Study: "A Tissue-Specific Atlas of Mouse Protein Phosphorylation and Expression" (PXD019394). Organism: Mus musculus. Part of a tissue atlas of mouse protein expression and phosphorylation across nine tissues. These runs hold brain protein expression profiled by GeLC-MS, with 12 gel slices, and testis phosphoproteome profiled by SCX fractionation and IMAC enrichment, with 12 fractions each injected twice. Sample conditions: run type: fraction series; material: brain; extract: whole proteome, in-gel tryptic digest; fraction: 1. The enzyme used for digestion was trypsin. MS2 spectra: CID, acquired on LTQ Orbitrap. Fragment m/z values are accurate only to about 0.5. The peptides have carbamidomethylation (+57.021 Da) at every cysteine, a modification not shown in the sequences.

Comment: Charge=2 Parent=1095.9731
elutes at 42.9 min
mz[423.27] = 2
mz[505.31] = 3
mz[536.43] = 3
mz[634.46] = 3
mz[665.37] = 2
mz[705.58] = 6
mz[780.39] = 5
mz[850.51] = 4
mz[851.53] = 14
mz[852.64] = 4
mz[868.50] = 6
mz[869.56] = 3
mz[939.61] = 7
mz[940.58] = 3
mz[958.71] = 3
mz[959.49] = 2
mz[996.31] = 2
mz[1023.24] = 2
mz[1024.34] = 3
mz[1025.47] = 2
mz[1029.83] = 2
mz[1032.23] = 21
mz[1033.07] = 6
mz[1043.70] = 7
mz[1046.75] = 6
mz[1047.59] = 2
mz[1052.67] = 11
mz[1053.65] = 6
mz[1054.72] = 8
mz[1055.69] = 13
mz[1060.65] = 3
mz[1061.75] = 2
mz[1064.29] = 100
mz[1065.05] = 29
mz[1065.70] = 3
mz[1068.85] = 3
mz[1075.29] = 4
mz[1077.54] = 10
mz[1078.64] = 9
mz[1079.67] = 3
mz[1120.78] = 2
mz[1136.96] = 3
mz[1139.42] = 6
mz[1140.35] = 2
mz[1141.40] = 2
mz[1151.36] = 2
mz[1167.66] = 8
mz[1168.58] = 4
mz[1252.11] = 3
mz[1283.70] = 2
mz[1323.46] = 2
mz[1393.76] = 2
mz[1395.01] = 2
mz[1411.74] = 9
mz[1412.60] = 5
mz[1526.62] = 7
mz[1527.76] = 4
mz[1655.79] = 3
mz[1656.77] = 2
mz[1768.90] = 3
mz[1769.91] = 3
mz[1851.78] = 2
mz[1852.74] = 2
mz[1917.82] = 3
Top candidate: M(+15.99)QM(+15.99)LEDEDDLAYAETEKK
Probability: 99%
Alternative assignments: none
Formula: C90H143N21O38S2 | Precursor error: -1.3 ppm | Bonds covered: 11 of 17 | Protein match: Cytoplasmic dynein 1 heavy chain 1 (Dync1h1, Q9JHU4) | Location: 4344-4361 | Protein's organism: Mus musculus | Measured neutral mass: 2189.932 Da | Order not shown by the fragments: M1-M3, E7-D8, T15-K18
Interpreted peaks:
mz[423.27] = 2 = b3+
mz[505.31] = 3 = y4+
mz[536.43] = 3 = b4+
mz[634.46] = 3 = y5+
mz[665.37] = 2 = b5+
mz[705.58] = 6 = y6+
mz[780.39] = 5 = b6+
mz[850.51] = 4 = y7-H2O+
mz[851.53] = 14 = y7-NH3+
mz[852.64] = 4 = y7-NH3+ 13C
mz[868.50] = 6 = y7+
mz[869.56] = 3 = y7+ 13C
mz[939.61] = 7 = y8+
mz[940.58] = 3 = y8+ 13C
mz[958.71] = 3 = unassigned
mz[959.49] = 2 = unassigned
mz[996.31] = 2 = unassigned
mz[1023.24] = 2 = unassigned
mz[1024.34] = 3 = b8+
mz[1025.47] = 2 = b8+ 13C
mz[1029.83] = 2 = unassigned
mz[1032.23] = 21 = unassigned
mz[1033.07] = 6 = unassigned
mz[1043.70] = 7 = unassigned
mz[1046.75] = 6 = unassigned
mz[1047.59] = 2 = unassigned
mz[1052.67] = 11 = y9+
mz[1053.65] = 6 = y9+ 13C
mz[1054.72] = 8 = unassigned
mz[1055.69] = 13 = unassigned
mz[1060.65] = 3 = unassigned
mz[1061.75] = 2 = unassigned
mz[1064.29] = 100 = unassigned
mz[1065.05] = 29 = unassigned
mz[1065.70] = 3 = unassigned
mz[1068.85] = 3 = unassigned
mz[1075.29] = 4 = unassigned
mz[1077.54] = 10 = unassigned
mz[1078.64] = 9 = unassigned
mz[1079.67] = 3 = unassigned
mz[1120.78] = 2 = unassigned
mz[1136.96] = 3 = unassigned
mz[1139.42] = 6 = b9+
mz[1140.35] = 2 = b9+ 13C
mz[1141.40] = 2 = unassigned
mz[1151.36] = 2 = unassigned
mz[1167.66] = 8 = y10+
mz[1168.58] = 4 = y10+ 13C
mz[1252.11] = 3 = unassigned
mz[1283.70] = 2 = unassigned
mz[1323.46] = 2 = b11+
mz[1393.76] = 2 = y12-H2O+
mz[1395.01] = 2 = unassigned
mz[1411.74] = 9 = y12+
mz[1412.60] = 5 = y12+ 13C
mz[1526.62] = 7 = unassigned
mz[1527.76] = 4 = unassigned
mz[1655.79] = 3 = y14+
mz[1656.77] = 2 = y14+ 13C
mz[1768.90] = 3 = y15+
mz[1769.91] = 3 = unassigned
mz[1851.78] = 2 = unassigned
mz[1852.74] = 2 = unassigned
mz[1917.82] = 3 = unassigned